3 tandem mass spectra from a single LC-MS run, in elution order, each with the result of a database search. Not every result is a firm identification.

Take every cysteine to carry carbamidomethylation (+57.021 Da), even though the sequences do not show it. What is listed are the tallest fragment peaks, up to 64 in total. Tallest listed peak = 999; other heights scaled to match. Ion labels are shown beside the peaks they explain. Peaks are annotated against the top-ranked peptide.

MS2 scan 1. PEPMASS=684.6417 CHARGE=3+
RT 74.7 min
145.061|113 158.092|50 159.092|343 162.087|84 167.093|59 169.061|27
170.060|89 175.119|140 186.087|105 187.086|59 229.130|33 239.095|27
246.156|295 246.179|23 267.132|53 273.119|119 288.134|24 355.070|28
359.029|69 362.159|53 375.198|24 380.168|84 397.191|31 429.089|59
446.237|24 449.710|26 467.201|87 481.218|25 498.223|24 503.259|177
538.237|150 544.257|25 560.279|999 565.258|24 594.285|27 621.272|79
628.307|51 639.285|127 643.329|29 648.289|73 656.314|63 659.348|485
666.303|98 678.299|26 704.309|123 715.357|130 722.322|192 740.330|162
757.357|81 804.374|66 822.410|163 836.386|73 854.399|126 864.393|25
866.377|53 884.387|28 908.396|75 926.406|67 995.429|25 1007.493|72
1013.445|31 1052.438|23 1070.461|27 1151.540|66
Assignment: none found

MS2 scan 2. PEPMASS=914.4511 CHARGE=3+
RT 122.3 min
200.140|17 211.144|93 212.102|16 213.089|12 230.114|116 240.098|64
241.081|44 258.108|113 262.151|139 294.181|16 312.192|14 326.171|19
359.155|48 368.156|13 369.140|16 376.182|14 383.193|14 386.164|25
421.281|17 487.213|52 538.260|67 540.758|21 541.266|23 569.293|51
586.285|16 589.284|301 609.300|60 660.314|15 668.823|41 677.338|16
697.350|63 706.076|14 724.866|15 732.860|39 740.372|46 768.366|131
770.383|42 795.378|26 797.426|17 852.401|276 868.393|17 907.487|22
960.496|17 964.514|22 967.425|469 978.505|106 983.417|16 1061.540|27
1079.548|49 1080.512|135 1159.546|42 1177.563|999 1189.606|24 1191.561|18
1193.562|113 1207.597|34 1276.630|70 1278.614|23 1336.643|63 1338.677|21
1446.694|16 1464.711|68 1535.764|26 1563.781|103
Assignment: unidentified

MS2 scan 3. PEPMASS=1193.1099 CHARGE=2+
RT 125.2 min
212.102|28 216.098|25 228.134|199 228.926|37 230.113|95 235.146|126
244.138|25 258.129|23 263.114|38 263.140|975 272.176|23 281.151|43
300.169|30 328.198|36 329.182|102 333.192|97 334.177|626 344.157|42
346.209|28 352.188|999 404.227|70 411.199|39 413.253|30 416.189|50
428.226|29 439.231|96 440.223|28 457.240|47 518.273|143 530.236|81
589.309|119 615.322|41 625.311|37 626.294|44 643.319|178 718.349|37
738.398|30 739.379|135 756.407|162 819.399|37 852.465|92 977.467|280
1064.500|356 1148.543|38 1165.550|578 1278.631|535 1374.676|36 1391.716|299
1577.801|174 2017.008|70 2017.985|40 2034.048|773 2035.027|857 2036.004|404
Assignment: no confident match

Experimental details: The sample analysed here came from Caenorhabditis elegans. Conditions of this sample: material: whole animals, neuronal proteins labelled by TurboID; genotype: pkc-1(nj3) loss of function; pan-neuronal TurboID; time: young adult; extract: streptavidin-enriched proteins, total peptides. The proteins underwent trypsin digestion. Peptides were fragmented with HCD and the spectra were recorded on Q Exactive HF.